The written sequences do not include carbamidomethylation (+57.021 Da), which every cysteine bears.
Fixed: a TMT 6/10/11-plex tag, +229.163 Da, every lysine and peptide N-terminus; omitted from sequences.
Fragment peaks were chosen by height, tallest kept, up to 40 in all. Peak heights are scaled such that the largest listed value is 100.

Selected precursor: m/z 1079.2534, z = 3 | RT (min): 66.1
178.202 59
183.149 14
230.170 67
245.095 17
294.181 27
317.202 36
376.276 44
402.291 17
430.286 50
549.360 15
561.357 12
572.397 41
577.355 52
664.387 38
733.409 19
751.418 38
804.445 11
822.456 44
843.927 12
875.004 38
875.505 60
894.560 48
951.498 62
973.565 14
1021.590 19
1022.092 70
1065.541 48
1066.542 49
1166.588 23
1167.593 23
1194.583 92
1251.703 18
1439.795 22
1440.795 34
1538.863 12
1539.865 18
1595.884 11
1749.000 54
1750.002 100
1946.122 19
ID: SLFSSAENEPPVPLVGNW[+31.9898]RPPQPVK (confidence 0.85) or something else (confidence 0.15)
Chemical formula: C142[13C]8H233N35[15N]2O42
Calculated monoisotopic mass: 3234.7443 Da
Precursor error: -1.8 ppm
Measured neutral mass: 3234.738 Da
Residues the ladder does not order: P10-V12, P13-L14, G16-R19, P20-Q22, P23-V24
Labelled peaks: y1 +K at 376.28; y3 +PV at 572.40; y6 +PPQ at 894.56; y10 at 1439.80; y11 +V at 1538.86; y13 +PL at 1749.00; y13++ at 875.00; y16++ +PPV at 1021.59; b1 +S at 317.20; b2 +L at 430.29; b3 +F at 577.36; b4 +S at 664.39; b5 +S at 751.42; b6 +A at 822.46; b7 +E at 951.50; b8 +N at 1065.54; b9 +E at 1194.58; y8-NH3 at 1251.70; b5-H2O at 733.41; b6-H2O at 804.45; a2 at 402.29; a3 at 549.36; a9 at 1166.59; int(PPV) at 294.18; intact tag at 230.17; y13++ isotope at 875.51; b8 isotope at 1066.54; a9 isotope at 1167.59; y10 isotope at 1440.80; y11 isotope at 1539.87; y13 isotope at 1750.00

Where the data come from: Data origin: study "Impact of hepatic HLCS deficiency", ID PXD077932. Sample: Mus musculus. The enzyme used for digestion was trypsin. The fragmentation method was HCD, and the measurements were made on Orbitrap Fusion Lumos.